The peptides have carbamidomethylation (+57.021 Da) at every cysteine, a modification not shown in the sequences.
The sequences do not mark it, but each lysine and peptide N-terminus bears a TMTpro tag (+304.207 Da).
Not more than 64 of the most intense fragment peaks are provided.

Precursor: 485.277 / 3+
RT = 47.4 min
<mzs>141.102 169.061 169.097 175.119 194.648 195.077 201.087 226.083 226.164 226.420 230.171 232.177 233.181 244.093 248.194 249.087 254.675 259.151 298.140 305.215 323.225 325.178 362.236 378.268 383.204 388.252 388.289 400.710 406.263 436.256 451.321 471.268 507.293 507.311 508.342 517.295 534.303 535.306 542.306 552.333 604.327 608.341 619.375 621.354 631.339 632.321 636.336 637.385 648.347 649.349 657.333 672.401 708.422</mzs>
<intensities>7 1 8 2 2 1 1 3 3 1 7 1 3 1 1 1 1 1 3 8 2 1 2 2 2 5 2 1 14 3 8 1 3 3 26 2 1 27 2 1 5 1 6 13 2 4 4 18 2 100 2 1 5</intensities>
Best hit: TENPAEGK - 99%
Molecular formula: C50[13C]14H106N12[15N]4O21
Share of listed intensity explained: 80%
Bonds covered: 7 of 7
Organism: Rattus norvegicus
Precursor neutral mass: 1452.809 Da
Fragment assignments:
649.349: b3
535.306: b2
508.342: y2
637.385: y3
406.263: b1
621.354: a3
305.215: cleaved tag
451.321: y1
169.097: internal PA
141.102: internal PA-CO
619.375: y3-H2O
708.422: y4
632.321: b3-NH3
226.083: internal EN-H2O
507.311: a2
226.164: y1^2
298.140: internal PAE
517.295: b2-H2O
631.339: b3-H2O
378.268: a1
254.675: y2^2
201.087: internal AE
244.093: internal EN

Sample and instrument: The sample derives from Rattus norvegicus. Digestion protease: trypsin. Run on Orbitrap Fusion, fragmented with HCD.